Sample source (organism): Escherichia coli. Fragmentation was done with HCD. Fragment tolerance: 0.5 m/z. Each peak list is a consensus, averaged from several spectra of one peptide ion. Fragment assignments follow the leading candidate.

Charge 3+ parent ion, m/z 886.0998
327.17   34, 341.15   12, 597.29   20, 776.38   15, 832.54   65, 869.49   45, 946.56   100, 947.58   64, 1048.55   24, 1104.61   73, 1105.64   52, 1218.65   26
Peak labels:
ion	m/z
b12-H2O²⁺	597.29
b8-NH3 or b15²⁺	776.38
y7	832.54
y8	946.56
y8+i	947.58
y10	1104.61
y10+i	1105.64
y11	1218.65
Candidate: TLDGATFSSETTLNNGTNTIPFQAR
Probability correct: 60%
Other candidates: anything else (prob. 40%)